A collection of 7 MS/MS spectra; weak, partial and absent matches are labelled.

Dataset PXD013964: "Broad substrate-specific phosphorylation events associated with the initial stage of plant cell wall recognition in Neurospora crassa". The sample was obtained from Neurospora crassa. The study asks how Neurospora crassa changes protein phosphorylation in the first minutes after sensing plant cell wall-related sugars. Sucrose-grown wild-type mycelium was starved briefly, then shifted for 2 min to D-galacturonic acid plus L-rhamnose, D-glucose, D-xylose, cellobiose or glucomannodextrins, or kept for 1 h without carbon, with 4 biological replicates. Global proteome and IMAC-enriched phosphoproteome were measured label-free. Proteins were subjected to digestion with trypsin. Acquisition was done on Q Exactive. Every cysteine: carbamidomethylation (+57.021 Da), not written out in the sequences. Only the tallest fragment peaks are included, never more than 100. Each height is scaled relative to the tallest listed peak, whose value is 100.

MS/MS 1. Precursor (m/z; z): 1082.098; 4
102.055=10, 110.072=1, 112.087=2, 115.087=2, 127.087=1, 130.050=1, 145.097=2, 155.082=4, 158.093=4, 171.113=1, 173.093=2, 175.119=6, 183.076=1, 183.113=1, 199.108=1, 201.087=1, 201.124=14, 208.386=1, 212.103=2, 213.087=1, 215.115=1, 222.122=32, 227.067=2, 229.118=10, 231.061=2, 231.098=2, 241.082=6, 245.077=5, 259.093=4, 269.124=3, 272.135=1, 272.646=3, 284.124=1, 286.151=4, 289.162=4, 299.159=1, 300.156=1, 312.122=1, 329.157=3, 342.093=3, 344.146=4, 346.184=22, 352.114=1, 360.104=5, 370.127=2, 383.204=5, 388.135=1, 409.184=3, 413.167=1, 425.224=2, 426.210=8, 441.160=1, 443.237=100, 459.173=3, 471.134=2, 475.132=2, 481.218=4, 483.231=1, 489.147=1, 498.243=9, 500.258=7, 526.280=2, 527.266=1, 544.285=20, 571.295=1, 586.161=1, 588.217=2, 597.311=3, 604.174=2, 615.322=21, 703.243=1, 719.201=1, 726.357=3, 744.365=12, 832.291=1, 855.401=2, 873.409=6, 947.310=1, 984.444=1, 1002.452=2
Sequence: none found
Precursor neutral mass: 4324.363 Da

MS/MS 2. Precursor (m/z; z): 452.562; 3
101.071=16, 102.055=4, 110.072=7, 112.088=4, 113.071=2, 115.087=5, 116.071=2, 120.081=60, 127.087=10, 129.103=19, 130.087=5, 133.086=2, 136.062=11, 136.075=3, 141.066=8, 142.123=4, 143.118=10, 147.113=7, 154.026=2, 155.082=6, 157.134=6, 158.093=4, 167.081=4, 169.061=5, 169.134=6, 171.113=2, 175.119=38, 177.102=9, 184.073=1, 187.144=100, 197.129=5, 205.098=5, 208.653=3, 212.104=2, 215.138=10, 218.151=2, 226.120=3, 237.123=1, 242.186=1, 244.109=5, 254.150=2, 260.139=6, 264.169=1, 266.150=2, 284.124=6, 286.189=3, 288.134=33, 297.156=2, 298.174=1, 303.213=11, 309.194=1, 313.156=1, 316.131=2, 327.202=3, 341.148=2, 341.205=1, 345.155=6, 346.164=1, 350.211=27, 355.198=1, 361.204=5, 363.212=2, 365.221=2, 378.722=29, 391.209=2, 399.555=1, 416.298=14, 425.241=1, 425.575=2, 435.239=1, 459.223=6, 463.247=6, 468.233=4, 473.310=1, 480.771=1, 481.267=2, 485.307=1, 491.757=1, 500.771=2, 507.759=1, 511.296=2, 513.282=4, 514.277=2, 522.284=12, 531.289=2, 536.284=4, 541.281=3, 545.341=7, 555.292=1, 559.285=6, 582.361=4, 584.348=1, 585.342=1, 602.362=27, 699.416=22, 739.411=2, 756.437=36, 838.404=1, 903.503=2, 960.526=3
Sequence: no peptide assigned
Precursor neutral mass: 1354.664 Da

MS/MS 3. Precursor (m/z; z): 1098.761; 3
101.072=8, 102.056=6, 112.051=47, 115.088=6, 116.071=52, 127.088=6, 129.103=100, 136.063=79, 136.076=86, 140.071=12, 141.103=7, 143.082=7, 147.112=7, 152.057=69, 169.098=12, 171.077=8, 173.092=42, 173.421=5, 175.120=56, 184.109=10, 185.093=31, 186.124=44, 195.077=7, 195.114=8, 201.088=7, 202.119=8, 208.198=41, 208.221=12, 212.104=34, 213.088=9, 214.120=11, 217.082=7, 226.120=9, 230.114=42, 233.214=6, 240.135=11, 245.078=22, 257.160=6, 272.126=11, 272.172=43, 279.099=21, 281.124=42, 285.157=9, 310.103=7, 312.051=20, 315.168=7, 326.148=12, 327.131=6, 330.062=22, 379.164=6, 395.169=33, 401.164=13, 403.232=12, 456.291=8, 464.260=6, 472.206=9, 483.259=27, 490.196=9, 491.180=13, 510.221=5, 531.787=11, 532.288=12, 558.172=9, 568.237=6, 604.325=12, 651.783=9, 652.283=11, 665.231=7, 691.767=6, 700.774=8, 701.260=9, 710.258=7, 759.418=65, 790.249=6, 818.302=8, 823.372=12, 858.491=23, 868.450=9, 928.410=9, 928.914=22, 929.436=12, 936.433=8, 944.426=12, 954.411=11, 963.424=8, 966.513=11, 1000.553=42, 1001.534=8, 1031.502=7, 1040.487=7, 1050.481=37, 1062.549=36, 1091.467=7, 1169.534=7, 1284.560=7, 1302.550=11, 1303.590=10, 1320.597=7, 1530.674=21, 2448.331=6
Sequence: no confident match
Precursor neutral mass: 3293.261 Da

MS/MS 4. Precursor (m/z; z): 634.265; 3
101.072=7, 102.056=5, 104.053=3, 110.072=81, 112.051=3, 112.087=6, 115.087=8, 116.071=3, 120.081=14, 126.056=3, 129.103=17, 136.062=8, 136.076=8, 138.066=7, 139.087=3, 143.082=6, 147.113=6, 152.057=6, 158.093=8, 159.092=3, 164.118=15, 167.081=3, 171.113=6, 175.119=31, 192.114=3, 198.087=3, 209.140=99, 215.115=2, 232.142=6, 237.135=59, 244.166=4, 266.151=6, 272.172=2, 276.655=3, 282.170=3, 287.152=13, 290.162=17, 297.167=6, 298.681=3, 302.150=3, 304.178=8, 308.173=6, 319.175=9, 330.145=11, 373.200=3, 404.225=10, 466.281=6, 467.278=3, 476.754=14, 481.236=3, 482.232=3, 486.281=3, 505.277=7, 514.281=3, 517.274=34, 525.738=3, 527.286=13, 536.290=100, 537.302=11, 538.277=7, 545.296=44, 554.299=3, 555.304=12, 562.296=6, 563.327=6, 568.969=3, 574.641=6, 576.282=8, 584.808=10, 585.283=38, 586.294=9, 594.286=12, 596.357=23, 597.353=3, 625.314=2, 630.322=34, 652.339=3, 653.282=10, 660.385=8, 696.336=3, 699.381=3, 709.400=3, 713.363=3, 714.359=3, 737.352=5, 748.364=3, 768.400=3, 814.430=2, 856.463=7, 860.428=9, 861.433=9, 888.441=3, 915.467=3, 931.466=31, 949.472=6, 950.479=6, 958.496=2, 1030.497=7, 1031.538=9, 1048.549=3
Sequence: unknown
Precursor neutral mass: 1899.773 Da

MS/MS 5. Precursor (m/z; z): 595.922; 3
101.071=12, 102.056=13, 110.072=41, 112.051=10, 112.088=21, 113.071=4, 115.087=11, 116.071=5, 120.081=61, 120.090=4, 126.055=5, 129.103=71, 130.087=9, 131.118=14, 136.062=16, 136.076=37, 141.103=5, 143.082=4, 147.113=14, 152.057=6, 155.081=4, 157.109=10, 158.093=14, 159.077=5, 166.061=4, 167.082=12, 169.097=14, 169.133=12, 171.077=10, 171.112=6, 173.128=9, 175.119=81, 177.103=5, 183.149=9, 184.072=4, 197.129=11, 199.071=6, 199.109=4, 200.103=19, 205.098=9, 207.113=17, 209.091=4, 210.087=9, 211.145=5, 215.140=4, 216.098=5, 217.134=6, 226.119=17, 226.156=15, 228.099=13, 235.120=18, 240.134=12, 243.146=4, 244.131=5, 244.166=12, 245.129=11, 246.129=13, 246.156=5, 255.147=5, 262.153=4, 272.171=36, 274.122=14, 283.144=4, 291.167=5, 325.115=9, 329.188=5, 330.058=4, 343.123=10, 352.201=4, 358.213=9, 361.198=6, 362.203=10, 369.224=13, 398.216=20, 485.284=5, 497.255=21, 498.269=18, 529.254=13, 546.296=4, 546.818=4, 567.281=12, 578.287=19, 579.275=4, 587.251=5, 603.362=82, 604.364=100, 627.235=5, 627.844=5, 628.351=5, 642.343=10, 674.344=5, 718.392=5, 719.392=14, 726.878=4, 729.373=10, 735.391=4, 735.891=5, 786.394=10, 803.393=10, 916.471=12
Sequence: none found
Precursor neutral mass: 1784.744 Da

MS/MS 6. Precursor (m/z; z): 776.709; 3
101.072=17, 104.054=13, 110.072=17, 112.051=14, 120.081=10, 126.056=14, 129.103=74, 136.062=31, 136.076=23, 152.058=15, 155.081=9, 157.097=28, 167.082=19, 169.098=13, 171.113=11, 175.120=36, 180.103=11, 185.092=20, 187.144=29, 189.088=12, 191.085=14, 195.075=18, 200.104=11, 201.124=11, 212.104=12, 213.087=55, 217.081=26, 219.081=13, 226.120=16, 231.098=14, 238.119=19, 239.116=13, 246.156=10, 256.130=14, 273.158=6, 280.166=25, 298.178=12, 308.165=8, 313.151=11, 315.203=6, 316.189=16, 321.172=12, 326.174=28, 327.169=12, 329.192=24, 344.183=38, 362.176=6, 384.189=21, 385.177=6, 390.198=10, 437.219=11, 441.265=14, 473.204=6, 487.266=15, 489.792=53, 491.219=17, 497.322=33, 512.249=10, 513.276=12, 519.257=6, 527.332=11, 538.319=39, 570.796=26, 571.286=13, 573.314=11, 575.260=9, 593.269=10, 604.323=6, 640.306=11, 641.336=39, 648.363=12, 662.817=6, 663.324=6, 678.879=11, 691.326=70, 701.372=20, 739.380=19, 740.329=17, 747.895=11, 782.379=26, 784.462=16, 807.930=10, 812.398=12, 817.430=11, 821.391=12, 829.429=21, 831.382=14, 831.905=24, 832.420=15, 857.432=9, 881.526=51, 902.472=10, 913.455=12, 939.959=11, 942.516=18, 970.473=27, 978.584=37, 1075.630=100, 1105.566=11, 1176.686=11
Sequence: no confident match
Precursor neutral mass: 2327.105 Da

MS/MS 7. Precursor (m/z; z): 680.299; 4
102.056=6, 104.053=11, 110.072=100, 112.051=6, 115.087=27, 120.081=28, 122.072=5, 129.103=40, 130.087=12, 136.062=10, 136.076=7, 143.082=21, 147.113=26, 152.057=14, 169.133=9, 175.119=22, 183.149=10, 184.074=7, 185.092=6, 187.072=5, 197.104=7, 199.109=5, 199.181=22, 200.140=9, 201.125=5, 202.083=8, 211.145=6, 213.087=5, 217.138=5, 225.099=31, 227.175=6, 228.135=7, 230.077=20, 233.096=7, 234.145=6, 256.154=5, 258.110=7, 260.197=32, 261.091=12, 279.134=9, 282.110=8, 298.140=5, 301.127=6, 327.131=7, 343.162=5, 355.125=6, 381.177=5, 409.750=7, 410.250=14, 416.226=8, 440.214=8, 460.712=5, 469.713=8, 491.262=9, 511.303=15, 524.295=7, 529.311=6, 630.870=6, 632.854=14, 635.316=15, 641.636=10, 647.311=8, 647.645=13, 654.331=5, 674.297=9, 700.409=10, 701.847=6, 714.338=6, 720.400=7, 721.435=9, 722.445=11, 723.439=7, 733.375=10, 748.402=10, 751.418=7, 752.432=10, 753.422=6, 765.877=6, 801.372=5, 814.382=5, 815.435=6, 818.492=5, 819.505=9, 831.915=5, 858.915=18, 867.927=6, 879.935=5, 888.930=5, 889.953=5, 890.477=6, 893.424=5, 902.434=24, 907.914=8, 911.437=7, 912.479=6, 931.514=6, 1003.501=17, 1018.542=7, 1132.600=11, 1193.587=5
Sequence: unknown
Precursor neutral mass: 2717.167 Da